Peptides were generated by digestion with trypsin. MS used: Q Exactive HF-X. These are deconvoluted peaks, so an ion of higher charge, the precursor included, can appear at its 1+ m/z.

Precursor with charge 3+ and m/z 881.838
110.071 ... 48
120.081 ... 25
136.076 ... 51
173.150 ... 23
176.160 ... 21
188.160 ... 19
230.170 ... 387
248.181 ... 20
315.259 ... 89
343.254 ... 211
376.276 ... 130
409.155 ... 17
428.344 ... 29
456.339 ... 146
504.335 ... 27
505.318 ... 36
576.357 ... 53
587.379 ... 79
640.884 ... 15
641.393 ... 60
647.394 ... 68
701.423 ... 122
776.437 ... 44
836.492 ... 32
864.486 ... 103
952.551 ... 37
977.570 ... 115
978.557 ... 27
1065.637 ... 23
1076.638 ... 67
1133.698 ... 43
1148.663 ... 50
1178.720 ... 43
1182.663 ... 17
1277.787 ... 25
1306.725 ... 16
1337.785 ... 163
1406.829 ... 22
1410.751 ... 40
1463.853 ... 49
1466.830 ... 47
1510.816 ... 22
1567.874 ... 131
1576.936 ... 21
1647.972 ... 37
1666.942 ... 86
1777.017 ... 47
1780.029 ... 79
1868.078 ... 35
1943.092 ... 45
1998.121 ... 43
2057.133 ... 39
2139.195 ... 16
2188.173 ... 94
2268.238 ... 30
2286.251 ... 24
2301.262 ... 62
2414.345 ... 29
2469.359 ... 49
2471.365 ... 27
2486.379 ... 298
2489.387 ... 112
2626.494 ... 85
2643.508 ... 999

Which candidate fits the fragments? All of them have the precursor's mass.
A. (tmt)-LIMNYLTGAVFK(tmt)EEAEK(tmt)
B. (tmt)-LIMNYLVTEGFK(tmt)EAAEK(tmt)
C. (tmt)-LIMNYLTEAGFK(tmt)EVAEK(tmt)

B fits best.

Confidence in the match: high, 99%
Peak assignments:
m/z 376.276: y1
m/z 505.318: y2
m/z 576.357: y3
m/z 647.394: y4
m/z 776.437: y5
m/z 1133.698: y6
m/z 640.884: y7²⁺
m/z 1337.785: y8
m/z 1466.830: y9
m/z 1567.874: y10
m/z 1666.942: y11
m/z 1780.029: y12
m/z 1943.092: y13
m/z 2057.133: y14
m/z 2188.173: y15
m/z 2301.262: y16
m/z 343.254: b1
m/z 456.339: b2
m/z 587.379: b3
m/z 701.423: b4
m/z 864.486: b5
m/z 977.570: b6
m/z 1076.638: b7
m/z 1306.725: b9
m/z 1510.816: b11
m/z 1868.078: b12
m/z 2139.195: b15
m/z 2268.238: b16
m/z 315.259: a1
m/z 428.344: a2
m/z 836.492: a5
m/z 2643.508: precursor
m/z 409.155: internal MNY
m/z 120.081: imm(F)
m/z 136.076: imm(Y)
m/z 230.170: cleaved tag